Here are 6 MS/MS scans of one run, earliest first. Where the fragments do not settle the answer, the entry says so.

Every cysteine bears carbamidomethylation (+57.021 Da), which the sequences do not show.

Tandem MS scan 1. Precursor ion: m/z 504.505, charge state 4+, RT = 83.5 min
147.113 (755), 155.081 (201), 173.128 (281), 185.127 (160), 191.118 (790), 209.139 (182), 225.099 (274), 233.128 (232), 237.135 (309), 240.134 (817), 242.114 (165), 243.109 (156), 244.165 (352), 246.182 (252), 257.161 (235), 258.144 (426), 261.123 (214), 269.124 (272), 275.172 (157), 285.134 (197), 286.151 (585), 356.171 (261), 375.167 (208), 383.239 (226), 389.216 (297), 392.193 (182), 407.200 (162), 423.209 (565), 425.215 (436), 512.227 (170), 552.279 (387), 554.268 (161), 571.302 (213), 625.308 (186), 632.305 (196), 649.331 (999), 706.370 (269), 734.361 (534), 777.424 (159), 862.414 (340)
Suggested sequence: AFHSSLHESIQ[Deamidated]KPYNQK
Reliability: 0.80
Lower-ranked matches: AFHSSLHESIQKPYNQK at M+1 - 0.10
Protein match: Plasma membrane calcium-transporting ATPase 4 (ATP2B4, P23634)
Position in protein: 1145-1161
Species: Homo sapiens
Peak assignments for the leading candidate: y1 (147.113), y2 (275.172), y3 (389.216), y4 (552.279), y5 (649.331), y6 (777.424), b3 (356.171), y2-H2O (257.161), y2-NH3 (258.144), y5-NH3 (632.305), b5-H2O (512.227), b6-H2O (625.308), b15-NH3²⁺ (862.414), a2 (191.118), int(PYN) (375.167), int(HSSL) (425.215)

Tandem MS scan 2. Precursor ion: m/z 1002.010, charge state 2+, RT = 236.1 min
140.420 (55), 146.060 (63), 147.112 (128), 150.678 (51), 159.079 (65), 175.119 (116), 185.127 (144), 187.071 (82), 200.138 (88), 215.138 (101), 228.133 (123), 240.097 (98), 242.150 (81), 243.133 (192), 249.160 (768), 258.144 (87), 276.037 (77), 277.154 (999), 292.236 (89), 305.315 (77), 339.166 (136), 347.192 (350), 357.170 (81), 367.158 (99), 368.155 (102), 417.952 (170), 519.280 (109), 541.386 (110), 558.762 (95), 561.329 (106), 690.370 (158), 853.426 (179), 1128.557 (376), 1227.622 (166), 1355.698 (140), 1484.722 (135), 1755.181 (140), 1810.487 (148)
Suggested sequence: LYLEQQVQFYETIAEK at M+1
Reliability: 0.50
Lower-ranked matches: LYLEQ[Deamidated]QVQFYETIAEK - 0.35
Protein match: Sorting nexin-9 (SNX9, Q9Y5X1)
Position in protein: 569-584
Species: Homo sapiens
Peak assignments for the leading candidate: y1 (147.112), y3 (347.192), y5 (561.329), y6 (690.370), y7 (853.426), y9 (1128.557), y10 (1227.622), b2 (277.154), b4 (519.280), y2-H2O (258.144), a2 (249.160), int(IA) (185.127), int(QV-CO) (200.138), int(TI) (215.138), int(QV) (228.133), int(LE) (243.133)

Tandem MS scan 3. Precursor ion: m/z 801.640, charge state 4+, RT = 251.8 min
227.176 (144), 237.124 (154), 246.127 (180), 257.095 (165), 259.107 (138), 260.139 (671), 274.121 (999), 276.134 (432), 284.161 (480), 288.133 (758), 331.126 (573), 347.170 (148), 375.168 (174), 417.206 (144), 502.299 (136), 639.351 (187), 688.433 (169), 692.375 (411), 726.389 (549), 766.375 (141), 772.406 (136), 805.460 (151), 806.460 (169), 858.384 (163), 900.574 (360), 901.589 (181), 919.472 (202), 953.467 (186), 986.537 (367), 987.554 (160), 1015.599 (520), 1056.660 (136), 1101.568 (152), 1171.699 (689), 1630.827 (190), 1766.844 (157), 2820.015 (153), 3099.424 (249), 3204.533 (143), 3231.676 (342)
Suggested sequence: ICTWFQAELTSVHSQ[Deamidated]AELDFLSHNLQK
Reliability: 0.60
Lower-ranked matches: ICTWFQ[Deamidated]AELTSVHSQAELDFLSHNLQK - 0.20; ICTWFQAELTSVHSQAELDFLSHNLQK at M+1 - 0.05
Protein match: C-type mannose receptor 2 (MRC2, Q9UBG0)
Position in protein: 852-878
Species: Homo sapiens
Peak assignments for the leading candidate: y4 (502.299), y5 (639.351), y6 (726.389), y8 (986.537), y9 (1101.568), y14 (1630.827), y20³⁺ (766.375), b2 (274.121), b3 (375.168), a2 (246.127), a3 (347.170)

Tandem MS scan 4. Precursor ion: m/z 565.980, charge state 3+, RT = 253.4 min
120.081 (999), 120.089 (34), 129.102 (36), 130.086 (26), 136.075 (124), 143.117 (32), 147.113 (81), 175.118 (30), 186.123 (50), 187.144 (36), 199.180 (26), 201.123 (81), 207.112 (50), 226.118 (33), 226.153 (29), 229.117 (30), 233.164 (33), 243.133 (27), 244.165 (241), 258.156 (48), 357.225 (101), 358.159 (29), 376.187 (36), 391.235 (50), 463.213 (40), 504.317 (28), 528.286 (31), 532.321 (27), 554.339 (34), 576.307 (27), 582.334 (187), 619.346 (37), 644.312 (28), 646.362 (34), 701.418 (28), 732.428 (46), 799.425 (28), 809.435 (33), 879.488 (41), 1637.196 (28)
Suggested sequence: TRVPQFSFLDIFPK at M+1
Reliability: 0.90
Formula: C82H123N19O20
Calculated mass: 1693.9192 Da
Protein match: E3 ubiquitin-protein ligase RNF213 (RNF213, Q63HN8)
Position in protein: 2116-2129
Species: Homo sapiens
Peak assignments: y1 (147.113), y2 (244.165), y3 (391.235), y4 (504.317), y5 (619.346), y6 (732.428), y7 (879.488), b2 (258.156), b3 (357.225), b5 (582.334), y1-H2O (129.102), y1-NH3 (130.086), y2-H2O (226.153), a5 (554.339), int(LD-CO) (201.123), int(PQ) (226.118), int(LD) (229.117), int(FLD) (376.187), imm. F (120.081)

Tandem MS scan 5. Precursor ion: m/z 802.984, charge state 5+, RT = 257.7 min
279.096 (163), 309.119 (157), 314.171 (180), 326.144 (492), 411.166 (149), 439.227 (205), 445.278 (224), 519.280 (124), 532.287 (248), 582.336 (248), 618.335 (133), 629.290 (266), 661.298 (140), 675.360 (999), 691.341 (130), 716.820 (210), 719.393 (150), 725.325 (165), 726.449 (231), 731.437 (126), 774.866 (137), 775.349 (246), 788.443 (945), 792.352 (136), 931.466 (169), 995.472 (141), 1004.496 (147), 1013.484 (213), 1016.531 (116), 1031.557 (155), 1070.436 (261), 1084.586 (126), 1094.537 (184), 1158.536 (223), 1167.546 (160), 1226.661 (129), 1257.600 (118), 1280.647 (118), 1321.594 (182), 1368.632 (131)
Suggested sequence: IQNTGDYYDLYGGEKFATLAELVQYYM[Oxidation]EHHGQLK
Reliability: 0.90
Formula: C182H264N44O57S
Calculated mass: 4009.8833 Da
Protein match: Tyrosine-protein phosphatase non-receptor type 11 (PTPN11, Q06124)
Position in protein: 56-89
Species: Homo sapiens
Peak assignments: y4 (445.278), y5 (582.336), y6 (719.393), y8 (995.472), y9 (1158.536), y10 (1321.594), y10²⁺ (661.298), y11²⁺ (725.325), y12²⁺ (774.866), b6 (629.290), b7 (792.352), b9 (1070.436), y9-CH4SO (1094.537), y10-CH4SO (1257.600), y11-NH3²⁺ (716.820), b4-H2O (439.227), int(LAE) (314.171)

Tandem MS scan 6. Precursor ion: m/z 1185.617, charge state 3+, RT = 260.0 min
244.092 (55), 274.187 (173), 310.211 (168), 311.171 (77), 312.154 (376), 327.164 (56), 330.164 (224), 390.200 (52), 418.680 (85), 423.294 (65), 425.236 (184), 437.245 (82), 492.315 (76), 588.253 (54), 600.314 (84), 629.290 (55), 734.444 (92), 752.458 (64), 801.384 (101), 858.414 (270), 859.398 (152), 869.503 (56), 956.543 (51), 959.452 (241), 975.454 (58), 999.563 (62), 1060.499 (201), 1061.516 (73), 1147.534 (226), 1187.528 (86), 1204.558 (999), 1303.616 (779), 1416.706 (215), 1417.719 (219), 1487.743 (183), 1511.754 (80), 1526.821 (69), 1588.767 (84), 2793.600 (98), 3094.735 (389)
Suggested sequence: IQ[Deamidated]SIPLVIGQFLEAVDQNTAIVGSTTGSNYYVR
Reliability: 0.90
Formula: C159H252N40O52
Calculated mass: 3553.8304 Da
Protein match: 26S proteasome regulatory subunit 6B (PSMC4, P43686)
Position in protein: 82-114
Species: Homo sapiens
Peak assignments: y2 (274.187), y3 (437.245), y4 (600.314), y6 (801.384), y7 (858.414), y8 (959.452), y9 (1060.499), y10 (1147.534), y11 (1204.558), y12 (1303.616), y13 (1416.706), y14 (1487.743), y15 (1588.767), b3 (330.164), b7 (752.458), y11-NH3 (1187.528), b3-H2O (312.154), b4-H2O (425.236), b7-H2O (734.444), int(DQ) (244.092), int(PLV) (310.211), int(FLE) (390.200), int(IPLV) (423.294), y13 13C (1417.719)

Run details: The sample was taken from Homo sapiens. The sample: material: eutopic endometrial stromal cells; clinical group: control (no endometriosis); method: SILAC spike-in standard, Q Exactive LC-MS/MS. Proteolysis: trypsin. Fragmented by HCD.